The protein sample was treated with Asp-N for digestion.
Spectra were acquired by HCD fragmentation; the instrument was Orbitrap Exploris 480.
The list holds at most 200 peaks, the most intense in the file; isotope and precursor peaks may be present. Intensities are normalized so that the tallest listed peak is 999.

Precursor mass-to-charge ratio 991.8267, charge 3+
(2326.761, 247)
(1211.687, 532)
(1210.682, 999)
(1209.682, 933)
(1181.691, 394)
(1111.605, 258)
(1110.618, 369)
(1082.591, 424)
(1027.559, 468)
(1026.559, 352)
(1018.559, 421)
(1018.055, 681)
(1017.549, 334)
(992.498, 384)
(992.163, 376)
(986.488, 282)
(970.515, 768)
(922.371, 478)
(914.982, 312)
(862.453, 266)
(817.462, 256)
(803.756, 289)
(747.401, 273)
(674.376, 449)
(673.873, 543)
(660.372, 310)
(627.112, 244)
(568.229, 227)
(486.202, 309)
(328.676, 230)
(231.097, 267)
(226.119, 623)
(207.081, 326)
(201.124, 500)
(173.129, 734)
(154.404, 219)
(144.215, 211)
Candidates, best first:
1. SIAIMRPNNLVHFTESKLPQMETEGM, probability 90%
Modified residues: none
Formula: C128H209N35O40S3
Calculated monoisotopic mass: 2972.4558 Da
Backbone bonds with an ion: 8 of 25
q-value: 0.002
Specificity: one end was not made by the enzyme
What each peak is:
173.129	a2
201.124	b2
207.081	y2
226.119	internal PQ
231.097	internal TE
486.202	internal PQME
673.873	b12(2+)
674.376	b12(2+) isotope
747.401	b13(2+)
862.453	b15(2+)
922.371	y8
1017.549	b18-H2O(2+)
1018.055	b18-NH3(2+)
1018.559	b18-NH3(2+) isotope
1026.559	b18(2+)
1110.618	b10
1181.691	a11
1209.682	b11
1210.682	b11 isotope
1211.687	b11 2nd isotope